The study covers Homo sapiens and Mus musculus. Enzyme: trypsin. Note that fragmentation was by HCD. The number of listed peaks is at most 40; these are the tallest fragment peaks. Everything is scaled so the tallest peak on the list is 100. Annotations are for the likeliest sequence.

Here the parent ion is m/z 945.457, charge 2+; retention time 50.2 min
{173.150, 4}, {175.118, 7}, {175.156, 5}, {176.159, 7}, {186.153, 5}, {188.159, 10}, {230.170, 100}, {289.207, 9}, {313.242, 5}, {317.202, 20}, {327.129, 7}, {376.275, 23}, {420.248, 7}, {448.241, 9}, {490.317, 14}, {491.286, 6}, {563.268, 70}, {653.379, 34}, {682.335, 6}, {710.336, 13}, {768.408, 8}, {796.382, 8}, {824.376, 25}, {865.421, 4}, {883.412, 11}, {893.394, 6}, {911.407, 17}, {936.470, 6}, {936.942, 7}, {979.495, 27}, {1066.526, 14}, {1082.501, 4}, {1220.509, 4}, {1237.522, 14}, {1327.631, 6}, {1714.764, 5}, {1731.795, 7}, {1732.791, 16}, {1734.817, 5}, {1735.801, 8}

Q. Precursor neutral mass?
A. It is 1888.899 Da, since (m/z − 1.00728) × 2 gives that value.

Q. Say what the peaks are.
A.
376.275  y1 +K(+229.16)
490.317  y2 +N
653.379  y3 +Y
768.408  y4 +D
979.495  y6 +PN
1066.526  y7 +S
1327.631  y9 +FN
317.202  b1 +(+229.16)-S
448.241  b2 +M
563.268  b3 +D
710.336  b4 +F
824.376  b5 +N
911.407  b6 +S
1237.522  b9 +PND
865.421  y5-NH3
893.394  b6-H2O
1220.509  b9-NH3
289.207  a1
420.248  a2
796.382  a5
883.412  a6
936.942  precursor-NH3++
327.129  internal PND
230.170  intact tag

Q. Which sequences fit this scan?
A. (+229.16)-SMDFNSPNDYNK(+229.16)
Confidence: 99%

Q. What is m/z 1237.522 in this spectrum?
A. The annotation at m/z 1237.522 is b9, which stands for the first 9 residues (SMDFNSPND), charge 1+.

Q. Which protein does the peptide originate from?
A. AT-rich interactive domain-containing protein 2 (ARID2, Q68CP9, Homo sapiens), residues 149 to 160 (not unique: other genes encoding it, 1).

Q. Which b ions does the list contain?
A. b1, b2, b3, b4, b5, b6 and b9.